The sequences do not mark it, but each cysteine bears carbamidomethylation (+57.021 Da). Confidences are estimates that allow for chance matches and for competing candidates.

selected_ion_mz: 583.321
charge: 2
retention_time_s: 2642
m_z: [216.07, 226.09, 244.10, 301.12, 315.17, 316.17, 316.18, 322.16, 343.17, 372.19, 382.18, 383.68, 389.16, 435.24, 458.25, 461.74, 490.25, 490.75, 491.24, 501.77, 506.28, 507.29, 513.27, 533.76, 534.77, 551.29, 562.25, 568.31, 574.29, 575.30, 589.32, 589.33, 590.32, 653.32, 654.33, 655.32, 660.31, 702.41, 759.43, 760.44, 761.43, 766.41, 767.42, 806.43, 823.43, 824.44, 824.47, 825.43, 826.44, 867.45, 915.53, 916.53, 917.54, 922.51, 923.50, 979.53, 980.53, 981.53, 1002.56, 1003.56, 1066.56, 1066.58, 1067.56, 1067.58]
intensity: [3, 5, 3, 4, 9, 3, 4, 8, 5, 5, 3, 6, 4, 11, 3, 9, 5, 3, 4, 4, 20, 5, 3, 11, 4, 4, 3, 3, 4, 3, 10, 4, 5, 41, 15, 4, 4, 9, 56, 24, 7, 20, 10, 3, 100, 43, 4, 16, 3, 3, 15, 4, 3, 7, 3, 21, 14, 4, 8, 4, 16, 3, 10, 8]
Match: VSGVGLM(+15.99)ALFR
Confidence: 0.99
Matched intensity: 62% | Bond coverage: 9 of 10 | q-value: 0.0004 | Measured neutral mass: 1164.627 Da | Order taken from the database: F10-R11
Peak assignments:
- y_2, 322.16
- y_3, 435.24
- y_4, 506.28
- y_5, 653.32
- y_6, 766.41
- y_6^2+, 383.68
- y_7, 823.43
- y_8, 922.51
- y_8^2+, 461.74
- y_9, 979.53
- y_9^2+, 490.25
- y_10, 1066.56
- y_10^2+, 533.76
- b_3, 244.10
- b_4, 343.17
- b_6, 513.27
- b_7, 660.31
- y_7-NH3, 806.43
- b_3-H2O, 226.09
- b_5-H2O, 382.18
- a_3, 216.07
- a_4, 315.17
- a_5, 372.19
- precursor-H2O^2+, 574.29
- y_4 iso1, 507.29
- y_5 iso1, 654.33
- y_6 iso1, 767.42
- y_7 iso1, 824.44
- y_8 iso1, 923.50
- y_9 iso1, 980.53

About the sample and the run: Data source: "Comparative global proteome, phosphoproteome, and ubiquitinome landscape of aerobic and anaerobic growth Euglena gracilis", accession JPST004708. The sample originates from Euglena gracilis. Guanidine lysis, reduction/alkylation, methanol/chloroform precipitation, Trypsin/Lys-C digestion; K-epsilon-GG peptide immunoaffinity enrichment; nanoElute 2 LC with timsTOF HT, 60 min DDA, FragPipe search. Recorded for this sample: strain: NIES-48; material: cells; treatment: aerobic; medium: nitrogen-free modified Cramer-Myers medium pH 3.5; extract: K-epsilon-GG ubiquitin remnant peptide enrichment; method: timsTOF HT, 60 min gradient, DDA. Enzyme: trypsin. Low-resolution MS/MS; allow 0.5 m/z on fragment masses.